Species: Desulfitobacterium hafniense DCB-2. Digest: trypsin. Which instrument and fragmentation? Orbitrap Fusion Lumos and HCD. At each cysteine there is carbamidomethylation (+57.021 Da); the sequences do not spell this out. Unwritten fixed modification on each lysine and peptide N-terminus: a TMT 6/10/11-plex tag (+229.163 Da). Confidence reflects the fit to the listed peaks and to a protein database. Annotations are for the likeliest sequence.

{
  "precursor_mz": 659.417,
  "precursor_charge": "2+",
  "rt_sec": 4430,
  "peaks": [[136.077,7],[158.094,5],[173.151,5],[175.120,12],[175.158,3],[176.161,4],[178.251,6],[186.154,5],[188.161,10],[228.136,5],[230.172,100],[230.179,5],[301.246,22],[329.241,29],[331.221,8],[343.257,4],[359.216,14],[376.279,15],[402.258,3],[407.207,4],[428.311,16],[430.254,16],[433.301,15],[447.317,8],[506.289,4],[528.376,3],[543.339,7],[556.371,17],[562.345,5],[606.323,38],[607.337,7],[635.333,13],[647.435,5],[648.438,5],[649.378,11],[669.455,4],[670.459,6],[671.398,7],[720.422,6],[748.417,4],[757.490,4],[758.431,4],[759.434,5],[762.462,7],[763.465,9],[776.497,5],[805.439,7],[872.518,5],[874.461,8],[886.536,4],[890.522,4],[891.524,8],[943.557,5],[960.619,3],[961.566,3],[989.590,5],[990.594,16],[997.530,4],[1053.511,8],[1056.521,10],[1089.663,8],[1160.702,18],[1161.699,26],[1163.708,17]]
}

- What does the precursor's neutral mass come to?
  1316.819 Da, found by subtracting 1.00728 from the m/z and multiplying the difference by 2.

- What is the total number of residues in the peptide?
  The peptide has 8 residues.

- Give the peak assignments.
  y1 = 376.28, y2 = 433.30, y3 = 562.35, y4 = 649.38, y5 = 762.46, y6 = 890.52, y7 = 989.59, b1 = 329.24, b2 = 428.31, b3 = 556.37, b4 = 669.46, y6-H2O = 872.52, a1 = 301.25, a3 = 528.38, intact tag = 230.17

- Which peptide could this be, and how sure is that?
  VVQLSEGK
Conf.: 99%

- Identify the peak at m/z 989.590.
  The peak at m/z 989.590 is y7: the last 7 residues (VQLSEGK), charge 1+.

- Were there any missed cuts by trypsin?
  Missed sites: 0.

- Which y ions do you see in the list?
  y1, y2, y3, y4, y5, y6 and y7.